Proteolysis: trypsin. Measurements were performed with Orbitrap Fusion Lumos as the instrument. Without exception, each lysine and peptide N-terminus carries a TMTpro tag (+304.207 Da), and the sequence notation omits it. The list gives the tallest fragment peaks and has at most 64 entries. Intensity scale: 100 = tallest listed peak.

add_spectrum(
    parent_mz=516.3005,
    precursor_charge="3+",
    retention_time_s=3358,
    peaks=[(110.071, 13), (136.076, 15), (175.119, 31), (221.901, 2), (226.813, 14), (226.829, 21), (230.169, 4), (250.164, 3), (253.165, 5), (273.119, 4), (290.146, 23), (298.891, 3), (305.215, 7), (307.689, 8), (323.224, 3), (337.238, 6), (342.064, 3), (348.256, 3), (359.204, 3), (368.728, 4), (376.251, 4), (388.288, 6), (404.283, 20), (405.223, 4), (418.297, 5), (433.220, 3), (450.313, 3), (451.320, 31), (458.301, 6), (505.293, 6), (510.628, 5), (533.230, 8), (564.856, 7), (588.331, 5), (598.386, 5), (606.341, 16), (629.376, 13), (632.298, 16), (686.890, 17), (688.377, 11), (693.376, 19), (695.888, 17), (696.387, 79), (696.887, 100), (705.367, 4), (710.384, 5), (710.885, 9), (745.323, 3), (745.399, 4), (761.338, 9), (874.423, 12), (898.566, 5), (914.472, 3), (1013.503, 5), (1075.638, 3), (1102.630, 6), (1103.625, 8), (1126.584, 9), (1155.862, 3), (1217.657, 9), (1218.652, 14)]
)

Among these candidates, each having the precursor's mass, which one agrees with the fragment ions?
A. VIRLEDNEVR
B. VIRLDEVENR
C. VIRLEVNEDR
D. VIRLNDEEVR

C = VIRLEVNEDR. Ion types: b and y; matched: 8 for A, 6 for B, 12 for C and 6 for D.

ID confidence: 0.99
Matched peaks: 175.119 [y1+] | 273.119 [y2-NH3+] | 290.146 [y2+] | 305.215 [intact tag] | 337.238 [b3++] | 404.283 [b1+] | 458.301 [b5++] | 510.628 [precursor-NH3+++] | 533.230 [y4+] | 564.856 [b7++] | 629.376 [b8++] | 632.298 [y5+] | 686.890 [b9++] | 761.338 [y6+] | 874.423 [y7+] | 898.566 [b5-NH3+] | 1013.503 [y8-NH3+] | 1126.584 [y9-NH3+]